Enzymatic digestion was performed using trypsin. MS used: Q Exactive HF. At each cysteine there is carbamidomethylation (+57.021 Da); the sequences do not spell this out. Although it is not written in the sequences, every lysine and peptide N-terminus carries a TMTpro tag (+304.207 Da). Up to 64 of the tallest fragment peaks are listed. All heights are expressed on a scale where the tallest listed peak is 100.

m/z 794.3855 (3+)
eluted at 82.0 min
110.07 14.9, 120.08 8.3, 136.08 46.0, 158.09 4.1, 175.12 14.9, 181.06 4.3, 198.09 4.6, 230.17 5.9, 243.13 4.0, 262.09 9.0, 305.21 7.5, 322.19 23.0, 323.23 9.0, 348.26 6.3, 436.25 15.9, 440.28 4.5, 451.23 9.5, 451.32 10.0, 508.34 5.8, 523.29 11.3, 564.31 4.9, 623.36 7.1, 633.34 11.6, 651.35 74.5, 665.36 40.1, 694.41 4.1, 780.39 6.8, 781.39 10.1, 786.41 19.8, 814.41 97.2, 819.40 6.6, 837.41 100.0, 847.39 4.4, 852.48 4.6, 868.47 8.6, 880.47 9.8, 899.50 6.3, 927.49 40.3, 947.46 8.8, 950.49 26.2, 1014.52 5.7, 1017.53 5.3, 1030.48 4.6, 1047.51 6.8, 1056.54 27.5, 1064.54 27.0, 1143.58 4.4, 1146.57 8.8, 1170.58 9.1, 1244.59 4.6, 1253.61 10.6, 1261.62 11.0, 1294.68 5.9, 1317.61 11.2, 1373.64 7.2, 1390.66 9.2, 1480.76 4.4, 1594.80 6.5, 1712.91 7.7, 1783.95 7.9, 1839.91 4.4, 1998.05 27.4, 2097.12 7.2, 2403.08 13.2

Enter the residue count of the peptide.
Residues: 17.

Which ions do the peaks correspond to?
175.12 [y1 +R], 322.19 [y2 +F], 451.23 [y3 +E], 564.31 [y4 +I], 665.36 [y5 +T], 780.39 [y6 +D], 837.41 [y7 +G], 950.49 [y8 +I], 1064.54 [y9 +N], 436.25 [b1 +M], 523.29 [b2 +S], 651.35 [b3 +Q], 814.41 [b4 +Y], 927.49 [b5 +L], 1056.54 [b6 +E], 1170.58 [b7 +N], 1317.61 [b8 +M[+15.9949]], 158.09 [y1-NH3], 819.40 [y7-H2O], 1047.51 [y9-NH3], 1261.62 [y11-CH4SO], 1390.66 [y12-CH4SO], 633.34 [b3-H2O], 1253.61 [b8-CH4SO], 623.36 [a3], 786.41 [a4], 899.50 [a5], 243.13 [int(LE)], 262.09 [int(NM[+15.9949])], 120.08 [F immonium], 136.08 [Y immonium], 305.21 [cleaved tag]

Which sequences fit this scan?
MSQYLENM[+15.9949]NIGDTIEFR, probability 99%